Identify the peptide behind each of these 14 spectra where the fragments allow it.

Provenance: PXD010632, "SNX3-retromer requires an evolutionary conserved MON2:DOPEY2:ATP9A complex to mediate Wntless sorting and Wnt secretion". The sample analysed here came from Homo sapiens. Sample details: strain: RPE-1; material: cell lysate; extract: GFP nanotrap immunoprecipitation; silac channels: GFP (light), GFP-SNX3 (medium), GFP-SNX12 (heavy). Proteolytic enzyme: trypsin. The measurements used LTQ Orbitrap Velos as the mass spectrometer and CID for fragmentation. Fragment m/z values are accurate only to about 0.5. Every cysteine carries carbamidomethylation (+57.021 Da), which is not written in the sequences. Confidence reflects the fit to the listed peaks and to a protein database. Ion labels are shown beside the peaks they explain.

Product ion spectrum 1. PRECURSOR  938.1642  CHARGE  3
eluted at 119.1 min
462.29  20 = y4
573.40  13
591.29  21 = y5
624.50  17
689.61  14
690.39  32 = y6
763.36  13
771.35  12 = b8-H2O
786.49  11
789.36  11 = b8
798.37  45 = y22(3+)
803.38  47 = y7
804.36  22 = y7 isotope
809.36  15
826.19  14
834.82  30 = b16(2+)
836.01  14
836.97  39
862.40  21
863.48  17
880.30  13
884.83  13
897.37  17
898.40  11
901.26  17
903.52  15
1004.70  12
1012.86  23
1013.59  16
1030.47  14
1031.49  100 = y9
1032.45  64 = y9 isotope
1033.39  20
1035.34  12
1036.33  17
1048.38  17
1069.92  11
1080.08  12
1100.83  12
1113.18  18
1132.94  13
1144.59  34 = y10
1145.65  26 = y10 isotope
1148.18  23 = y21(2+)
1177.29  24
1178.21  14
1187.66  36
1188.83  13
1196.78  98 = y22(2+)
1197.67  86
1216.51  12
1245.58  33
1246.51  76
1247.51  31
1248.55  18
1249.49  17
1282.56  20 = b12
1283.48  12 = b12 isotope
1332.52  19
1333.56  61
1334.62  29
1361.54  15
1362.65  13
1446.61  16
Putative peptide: SGFEPASLK(+8)EEVGEEAIVELVENGK(+8)K(+8)
Certainty: 90%
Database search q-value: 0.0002 | Protein: Myosin-9 (MYH9, P35579) | Position in protein: 39-64 | Taxon: Homo sapiens

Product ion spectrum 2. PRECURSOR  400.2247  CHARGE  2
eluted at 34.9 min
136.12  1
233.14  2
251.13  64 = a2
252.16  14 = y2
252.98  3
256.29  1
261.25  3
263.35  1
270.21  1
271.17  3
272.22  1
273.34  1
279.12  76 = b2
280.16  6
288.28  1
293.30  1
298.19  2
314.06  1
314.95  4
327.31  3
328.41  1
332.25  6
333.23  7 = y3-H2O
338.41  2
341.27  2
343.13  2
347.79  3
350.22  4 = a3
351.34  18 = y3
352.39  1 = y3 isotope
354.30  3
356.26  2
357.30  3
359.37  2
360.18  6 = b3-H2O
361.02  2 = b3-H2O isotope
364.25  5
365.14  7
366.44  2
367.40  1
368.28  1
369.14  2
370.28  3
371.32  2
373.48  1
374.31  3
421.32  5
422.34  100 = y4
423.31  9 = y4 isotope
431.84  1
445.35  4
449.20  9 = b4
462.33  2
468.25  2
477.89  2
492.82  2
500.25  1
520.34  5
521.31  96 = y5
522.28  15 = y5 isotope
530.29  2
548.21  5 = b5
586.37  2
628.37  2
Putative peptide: DYVAVAR(+6)
Certainty: 99%
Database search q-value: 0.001 | Protein: DNA-dependent protein kinase catalytic subunit (PRKDC, P78527) | Position in protein: 4076-4082 | Taxon: Homo sapiens

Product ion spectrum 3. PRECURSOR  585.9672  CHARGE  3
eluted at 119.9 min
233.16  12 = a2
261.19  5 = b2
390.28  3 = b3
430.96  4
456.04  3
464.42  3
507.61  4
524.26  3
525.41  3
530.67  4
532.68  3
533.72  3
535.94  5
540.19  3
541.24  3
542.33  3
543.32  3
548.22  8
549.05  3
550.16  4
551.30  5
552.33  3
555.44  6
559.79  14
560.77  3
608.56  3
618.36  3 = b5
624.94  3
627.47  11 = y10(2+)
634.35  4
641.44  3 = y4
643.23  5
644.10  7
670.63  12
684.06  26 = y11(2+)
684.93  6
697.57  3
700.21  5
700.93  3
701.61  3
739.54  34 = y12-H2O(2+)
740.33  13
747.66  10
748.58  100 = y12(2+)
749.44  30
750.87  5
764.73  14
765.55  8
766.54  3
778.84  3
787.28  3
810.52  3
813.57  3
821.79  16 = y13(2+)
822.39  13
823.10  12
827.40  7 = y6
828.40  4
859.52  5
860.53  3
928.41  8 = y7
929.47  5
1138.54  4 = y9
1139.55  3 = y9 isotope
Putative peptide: LFELDPLTGEWHYK(+8)
Certainty: 99%
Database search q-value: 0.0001 | Protein: Oxysterol-binding protein-related protein 8 (OSBPL8, Q9BZF1) | Position in protein: 731-744 | Taxon: Homo sapiens

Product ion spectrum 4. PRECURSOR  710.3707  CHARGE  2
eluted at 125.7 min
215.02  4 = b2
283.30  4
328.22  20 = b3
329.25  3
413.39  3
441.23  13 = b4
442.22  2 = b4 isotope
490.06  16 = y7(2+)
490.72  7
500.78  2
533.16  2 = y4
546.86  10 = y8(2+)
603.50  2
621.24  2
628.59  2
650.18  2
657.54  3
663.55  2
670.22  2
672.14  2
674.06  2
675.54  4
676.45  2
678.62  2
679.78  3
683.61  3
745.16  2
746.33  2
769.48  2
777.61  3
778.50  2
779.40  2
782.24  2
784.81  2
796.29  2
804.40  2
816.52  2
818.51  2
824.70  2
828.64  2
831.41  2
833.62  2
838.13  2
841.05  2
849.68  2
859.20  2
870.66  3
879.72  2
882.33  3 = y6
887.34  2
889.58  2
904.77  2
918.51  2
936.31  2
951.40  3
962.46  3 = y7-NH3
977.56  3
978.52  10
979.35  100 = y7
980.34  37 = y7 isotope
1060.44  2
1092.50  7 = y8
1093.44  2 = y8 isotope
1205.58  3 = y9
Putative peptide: DVLLPWYNAYR(+10)
Certainty: 99%
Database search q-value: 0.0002 | Protein: Isoleucine--tRNA ligase, cytoplasmic (IARS1, P41252) | Position in protein: 651-661 | Taxon: Homo sapiens

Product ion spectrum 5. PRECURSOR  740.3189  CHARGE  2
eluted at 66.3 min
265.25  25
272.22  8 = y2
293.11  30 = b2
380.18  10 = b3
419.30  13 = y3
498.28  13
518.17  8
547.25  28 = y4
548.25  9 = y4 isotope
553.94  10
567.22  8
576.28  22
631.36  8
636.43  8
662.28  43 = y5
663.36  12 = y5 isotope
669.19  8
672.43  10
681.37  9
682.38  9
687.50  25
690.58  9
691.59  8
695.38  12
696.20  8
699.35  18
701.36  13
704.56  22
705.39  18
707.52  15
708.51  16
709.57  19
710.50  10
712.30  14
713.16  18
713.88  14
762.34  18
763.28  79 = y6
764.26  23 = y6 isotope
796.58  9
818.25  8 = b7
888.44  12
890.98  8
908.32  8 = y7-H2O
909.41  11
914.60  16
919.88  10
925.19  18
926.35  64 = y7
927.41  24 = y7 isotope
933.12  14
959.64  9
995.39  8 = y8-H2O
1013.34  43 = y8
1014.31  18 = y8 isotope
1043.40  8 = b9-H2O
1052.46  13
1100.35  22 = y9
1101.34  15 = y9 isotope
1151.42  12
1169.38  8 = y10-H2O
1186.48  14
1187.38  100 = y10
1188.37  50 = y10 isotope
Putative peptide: YESSSYTDQFSR(+10)
Certainty: 99%
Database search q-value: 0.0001 | Protein: Tight junction protein 1 (TJP1, Q07157) | Position in protein: 1061-1072 | Taxon: Homo sapiens

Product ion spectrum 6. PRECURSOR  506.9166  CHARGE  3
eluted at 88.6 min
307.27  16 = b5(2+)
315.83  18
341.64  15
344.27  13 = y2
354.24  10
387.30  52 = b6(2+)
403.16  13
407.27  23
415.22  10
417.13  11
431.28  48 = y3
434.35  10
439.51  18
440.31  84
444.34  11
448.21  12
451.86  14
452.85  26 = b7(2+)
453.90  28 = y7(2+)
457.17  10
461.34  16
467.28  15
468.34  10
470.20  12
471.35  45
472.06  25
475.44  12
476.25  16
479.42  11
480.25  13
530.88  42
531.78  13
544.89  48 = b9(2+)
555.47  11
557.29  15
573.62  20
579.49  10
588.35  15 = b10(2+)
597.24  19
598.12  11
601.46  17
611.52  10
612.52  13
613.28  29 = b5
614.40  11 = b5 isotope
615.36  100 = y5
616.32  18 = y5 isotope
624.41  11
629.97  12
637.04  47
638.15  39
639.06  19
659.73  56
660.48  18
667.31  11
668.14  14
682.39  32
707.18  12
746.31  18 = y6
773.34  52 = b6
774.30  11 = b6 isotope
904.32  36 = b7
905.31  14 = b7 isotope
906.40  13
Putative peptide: HAYLQCMLASYR(+6)
Certainty: 65%

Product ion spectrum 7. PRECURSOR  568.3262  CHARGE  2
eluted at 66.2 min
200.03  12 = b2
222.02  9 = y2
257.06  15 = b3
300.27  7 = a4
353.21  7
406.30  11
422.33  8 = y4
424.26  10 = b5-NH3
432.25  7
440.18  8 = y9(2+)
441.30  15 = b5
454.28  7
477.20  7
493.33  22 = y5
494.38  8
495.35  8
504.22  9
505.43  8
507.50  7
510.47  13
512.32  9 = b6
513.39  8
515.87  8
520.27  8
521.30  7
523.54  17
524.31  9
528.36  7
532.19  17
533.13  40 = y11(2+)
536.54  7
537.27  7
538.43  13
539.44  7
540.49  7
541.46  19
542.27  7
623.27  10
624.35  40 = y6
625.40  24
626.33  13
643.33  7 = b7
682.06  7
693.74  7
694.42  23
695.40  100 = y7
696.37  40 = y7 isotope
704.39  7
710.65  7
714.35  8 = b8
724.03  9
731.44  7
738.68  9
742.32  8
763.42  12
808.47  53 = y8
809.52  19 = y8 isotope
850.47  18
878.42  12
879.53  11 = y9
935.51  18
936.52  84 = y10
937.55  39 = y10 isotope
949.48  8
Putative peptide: AQGAIAMASIAK(+4)
Certainty: 99%
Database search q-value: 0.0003 | Protein: Proteasome adapter and scaffold protein ECM29 (ECPAS, Q5VYK3) | Position in protein: 1545-1556 | Taxon: Homo sapiens

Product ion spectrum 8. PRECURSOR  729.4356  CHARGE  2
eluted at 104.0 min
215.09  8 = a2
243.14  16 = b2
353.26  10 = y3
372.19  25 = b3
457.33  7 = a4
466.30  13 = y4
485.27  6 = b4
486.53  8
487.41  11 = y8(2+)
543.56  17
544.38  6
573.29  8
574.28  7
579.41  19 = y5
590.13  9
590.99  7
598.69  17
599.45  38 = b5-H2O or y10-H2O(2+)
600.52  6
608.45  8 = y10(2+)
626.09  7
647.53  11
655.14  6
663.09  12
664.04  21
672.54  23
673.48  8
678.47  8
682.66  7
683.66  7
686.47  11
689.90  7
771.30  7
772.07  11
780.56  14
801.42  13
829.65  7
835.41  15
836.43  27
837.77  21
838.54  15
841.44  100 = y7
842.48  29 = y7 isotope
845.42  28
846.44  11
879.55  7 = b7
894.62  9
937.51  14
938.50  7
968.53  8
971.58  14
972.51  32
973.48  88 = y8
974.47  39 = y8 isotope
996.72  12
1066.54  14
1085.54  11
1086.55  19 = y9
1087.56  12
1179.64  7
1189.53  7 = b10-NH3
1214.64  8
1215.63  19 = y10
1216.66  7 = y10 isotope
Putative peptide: IEEIK(+4)DFLLTAR(+6)
Certainty: 99%
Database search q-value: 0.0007 | Protein: Large ribosomal subunit protein eL38 (RPL38, P63173) | Position in protein: 5-16 | Taxon: Homo sapiens

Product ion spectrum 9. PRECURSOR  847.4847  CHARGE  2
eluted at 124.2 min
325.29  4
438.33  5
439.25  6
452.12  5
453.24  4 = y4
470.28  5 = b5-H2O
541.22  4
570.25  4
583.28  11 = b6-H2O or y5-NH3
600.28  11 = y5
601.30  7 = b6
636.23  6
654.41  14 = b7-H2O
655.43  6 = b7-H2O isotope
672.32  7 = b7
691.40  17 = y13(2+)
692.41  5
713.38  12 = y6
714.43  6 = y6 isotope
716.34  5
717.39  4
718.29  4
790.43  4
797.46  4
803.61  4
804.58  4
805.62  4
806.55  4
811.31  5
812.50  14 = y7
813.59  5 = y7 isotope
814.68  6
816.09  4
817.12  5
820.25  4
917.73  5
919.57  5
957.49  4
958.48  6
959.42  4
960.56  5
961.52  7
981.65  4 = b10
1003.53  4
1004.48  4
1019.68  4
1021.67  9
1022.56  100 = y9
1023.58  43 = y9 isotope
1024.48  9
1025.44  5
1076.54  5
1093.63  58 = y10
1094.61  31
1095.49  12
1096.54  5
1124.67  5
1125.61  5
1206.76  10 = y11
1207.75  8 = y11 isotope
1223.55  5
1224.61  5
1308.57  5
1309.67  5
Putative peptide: ALESSIAPIVIFASNR(+6)
Certainty: 99%
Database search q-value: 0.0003 | Protein: RuvB-like 1 (RUVBL1, Q9Y265) | Position in protein: 318-333 | Taxon: Homo sapiens

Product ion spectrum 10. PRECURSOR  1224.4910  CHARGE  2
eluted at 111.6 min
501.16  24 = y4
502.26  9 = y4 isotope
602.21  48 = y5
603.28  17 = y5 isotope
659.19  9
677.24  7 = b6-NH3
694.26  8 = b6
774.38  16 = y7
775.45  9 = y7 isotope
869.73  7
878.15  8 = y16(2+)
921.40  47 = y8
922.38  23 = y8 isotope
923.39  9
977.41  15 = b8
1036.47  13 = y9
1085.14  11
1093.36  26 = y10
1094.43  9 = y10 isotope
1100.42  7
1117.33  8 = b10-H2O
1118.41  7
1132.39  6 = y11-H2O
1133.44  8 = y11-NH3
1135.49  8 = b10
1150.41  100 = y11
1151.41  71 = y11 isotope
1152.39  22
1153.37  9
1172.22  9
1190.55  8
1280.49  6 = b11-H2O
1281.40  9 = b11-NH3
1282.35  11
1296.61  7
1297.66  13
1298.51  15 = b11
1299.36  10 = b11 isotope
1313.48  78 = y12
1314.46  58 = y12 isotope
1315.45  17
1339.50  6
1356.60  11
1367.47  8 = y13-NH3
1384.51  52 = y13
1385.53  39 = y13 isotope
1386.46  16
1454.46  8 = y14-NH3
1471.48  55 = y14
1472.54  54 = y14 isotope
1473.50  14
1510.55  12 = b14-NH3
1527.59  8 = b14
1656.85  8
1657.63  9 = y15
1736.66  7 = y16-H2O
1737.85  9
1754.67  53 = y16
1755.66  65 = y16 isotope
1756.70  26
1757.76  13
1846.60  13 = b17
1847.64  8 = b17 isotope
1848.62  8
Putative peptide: YDEN(deam)GNPWSAYGGDFGDTPNDR
Certainty: 85%
Other possibilities: YDENGN(deam)PWSAYGGDFGDTPNDR (confidence 15%)
Same sequence; the site is what is uncertain.
Protein: Beta-galactosidase (lacZ, P00722) | Position in protein: 579-600 | Taxon: Escherichia coli

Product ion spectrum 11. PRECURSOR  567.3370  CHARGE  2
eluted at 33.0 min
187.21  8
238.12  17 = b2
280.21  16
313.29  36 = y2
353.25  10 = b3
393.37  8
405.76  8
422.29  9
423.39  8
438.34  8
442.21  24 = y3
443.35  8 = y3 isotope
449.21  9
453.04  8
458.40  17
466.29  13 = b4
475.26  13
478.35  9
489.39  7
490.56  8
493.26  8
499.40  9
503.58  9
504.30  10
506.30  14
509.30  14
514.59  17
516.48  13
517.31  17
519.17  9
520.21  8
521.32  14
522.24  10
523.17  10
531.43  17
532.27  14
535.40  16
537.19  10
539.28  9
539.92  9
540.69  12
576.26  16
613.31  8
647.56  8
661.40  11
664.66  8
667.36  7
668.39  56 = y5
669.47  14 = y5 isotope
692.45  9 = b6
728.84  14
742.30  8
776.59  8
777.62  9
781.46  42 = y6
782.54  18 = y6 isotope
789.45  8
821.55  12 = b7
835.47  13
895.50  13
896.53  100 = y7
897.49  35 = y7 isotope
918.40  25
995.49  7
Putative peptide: TK(+8)DLIIEQR(+10)
Certainty: 99%
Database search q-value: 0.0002 | Protein: Vigilin (HDLBP, Q00341) | Position in protein: 509-517 | Taxon: Homo sapiens

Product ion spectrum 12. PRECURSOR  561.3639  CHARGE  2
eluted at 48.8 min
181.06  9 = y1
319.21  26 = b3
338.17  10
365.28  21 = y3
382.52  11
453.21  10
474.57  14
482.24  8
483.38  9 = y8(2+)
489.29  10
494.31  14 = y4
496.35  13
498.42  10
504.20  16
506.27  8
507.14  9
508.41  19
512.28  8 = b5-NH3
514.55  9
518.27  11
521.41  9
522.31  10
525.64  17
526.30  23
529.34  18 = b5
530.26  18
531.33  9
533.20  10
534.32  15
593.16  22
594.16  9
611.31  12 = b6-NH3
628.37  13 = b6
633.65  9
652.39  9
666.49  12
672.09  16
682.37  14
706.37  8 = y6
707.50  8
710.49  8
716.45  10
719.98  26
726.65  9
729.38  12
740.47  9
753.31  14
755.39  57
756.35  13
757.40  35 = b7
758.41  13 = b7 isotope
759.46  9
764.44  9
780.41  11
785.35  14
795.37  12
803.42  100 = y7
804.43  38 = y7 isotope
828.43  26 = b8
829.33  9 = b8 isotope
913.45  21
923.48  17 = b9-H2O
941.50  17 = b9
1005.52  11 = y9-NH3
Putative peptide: VGR(+6)PIVEALR(+6)
Certainty: 99%
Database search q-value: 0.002 | Protein: Gem-associated protein 4 (GEMIN4, P57678) | Position in protein: 42-51 | Taxon: Homo sapiens

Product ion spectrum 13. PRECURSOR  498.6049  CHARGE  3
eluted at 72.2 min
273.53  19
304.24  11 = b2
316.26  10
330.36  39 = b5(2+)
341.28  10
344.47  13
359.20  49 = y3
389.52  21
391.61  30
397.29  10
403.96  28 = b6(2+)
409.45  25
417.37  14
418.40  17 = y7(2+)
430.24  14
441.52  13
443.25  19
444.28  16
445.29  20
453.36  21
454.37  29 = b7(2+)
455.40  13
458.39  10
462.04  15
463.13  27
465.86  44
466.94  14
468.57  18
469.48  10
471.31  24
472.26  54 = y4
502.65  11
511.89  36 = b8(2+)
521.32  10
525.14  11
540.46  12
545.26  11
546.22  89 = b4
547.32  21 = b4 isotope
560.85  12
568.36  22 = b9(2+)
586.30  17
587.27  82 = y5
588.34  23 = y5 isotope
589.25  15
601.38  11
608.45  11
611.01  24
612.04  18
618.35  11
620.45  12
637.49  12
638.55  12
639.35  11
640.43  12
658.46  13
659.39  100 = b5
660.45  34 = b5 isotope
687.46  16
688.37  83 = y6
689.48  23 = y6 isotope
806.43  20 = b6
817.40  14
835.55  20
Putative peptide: R(+10)HIEIFTDLSSR(+10)
Certainty: 99%
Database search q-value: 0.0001 | Protein: X-ray repair cross-complementing protein 5 (XRCC5, P13010) | Position in protein: 130-141 | Taxon: Homo sapiens

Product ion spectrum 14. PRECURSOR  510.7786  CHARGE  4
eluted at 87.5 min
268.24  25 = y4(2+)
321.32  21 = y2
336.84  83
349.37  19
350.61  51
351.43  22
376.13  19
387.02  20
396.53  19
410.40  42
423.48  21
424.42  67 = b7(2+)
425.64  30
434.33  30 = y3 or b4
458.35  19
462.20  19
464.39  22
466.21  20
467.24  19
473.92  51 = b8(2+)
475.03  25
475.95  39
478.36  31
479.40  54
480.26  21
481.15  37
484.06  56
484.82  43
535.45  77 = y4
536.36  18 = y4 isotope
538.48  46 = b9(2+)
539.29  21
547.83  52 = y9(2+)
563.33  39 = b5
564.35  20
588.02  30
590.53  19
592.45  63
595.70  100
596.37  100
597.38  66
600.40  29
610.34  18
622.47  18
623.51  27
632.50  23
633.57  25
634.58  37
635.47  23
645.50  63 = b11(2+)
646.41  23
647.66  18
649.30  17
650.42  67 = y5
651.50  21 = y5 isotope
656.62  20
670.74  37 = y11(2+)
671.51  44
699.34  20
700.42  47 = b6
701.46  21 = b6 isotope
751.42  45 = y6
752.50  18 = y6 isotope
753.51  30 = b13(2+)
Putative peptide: LR(+10)PGEHFVEDVTDTLK(+8)R(+10)
Certainty: 99%
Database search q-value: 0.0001 | Protein: Arf-GAP with Rho-GAP domain, ANK repeat and PH domain-containing protein 3 (ARAP3, Q8WWN8) | Position in protein: 966-982 | Taxon: Homo sapiens